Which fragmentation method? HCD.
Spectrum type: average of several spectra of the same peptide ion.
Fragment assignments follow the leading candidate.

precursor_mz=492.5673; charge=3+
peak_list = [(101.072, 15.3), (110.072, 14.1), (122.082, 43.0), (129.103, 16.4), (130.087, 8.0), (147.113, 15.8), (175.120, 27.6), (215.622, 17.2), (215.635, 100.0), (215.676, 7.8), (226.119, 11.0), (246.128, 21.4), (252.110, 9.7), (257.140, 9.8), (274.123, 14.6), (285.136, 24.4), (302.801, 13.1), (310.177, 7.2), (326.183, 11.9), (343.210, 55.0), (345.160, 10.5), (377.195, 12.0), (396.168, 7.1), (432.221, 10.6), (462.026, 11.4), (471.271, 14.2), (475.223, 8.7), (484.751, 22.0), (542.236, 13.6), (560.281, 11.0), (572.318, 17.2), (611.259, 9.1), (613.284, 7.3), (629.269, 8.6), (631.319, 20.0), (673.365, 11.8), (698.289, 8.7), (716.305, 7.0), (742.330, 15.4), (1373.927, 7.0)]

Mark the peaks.
175.120 y1+; 343.210 y3+; 471.271 y4+; 572.318 y5+; 673.365 y6+; 285.136 b2+; 542.236 b4+; 629.269 b5+; 716.305 b6+; 326.183 y3-NH3+; 396.168 b3-H2O+; 611.259 b5-H2O+; 698.289 b6-H2O+; 257.140 a2+; 101.072 imm. Q; 110.072 imm. H

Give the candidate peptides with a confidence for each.
HFEQSSSTTQPAR - 99%

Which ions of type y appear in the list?
y1, y3, y4, y5 and y6.